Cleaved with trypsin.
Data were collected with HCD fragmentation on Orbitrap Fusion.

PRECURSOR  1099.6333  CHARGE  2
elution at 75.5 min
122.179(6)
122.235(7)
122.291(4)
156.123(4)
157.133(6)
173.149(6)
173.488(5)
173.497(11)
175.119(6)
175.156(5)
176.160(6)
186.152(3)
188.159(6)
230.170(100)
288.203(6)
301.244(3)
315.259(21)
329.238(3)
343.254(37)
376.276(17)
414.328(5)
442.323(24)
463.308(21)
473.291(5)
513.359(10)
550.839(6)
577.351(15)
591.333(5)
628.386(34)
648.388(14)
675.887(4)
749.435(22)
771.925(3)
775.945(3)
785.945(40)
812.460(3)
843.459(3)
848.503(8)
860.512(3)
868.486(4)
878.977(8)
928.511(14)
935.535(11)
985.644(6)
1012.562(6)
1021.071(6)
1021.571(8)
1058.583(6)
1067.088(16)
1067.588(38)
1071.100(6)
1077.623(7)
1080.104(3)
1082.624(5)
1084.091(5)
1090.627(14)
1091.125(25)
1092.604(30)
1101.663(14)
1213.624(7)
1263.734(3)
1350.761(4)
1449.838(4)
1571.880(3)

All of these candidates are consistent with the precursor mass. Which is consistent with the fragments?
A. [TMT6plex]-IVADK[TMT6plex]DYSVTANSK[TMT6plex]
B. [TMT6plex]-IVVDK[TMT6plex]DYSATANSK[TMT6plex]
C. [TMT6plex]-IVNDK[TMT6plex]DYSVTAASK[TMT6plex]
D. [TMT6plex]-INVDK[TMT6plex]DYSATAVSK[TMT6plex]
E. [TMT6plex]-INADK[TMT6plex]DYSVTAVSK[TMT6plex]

Option: A; peptide: [TMT6plex]-IVADK[TMT6plex]DYSVTANSK[TMT6plex]. Matched b and y fragment ions: 23 for A, 13 for B, 7 for C, 5 for D and 5 for E.

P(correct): 0.99
Labelled peaks:
230.170	whole tag
315.259	a1+
343.254	b1+
376.276	y1+
414.328	a2+
442.323	b2+
463.308	y2+
473.291	int(DK[TMT6plex])
513.359	b3+
577.351	y3+
628.386	b4+
648.388	y4+
675.887	b8++
749.435	y5+
775.945	b10++
785.945	y10++
843.459	y11++
848.503	y6+
868.486	b12++
878.977	y12++
928.511	y13++
935.535	y7+
985.644	b5+
1090.627	precursor-H2O++
1091.125	precursor-NH3++
1213.624	y9+
1263.734	b7+
1350.761	b8+
1449.838	b9+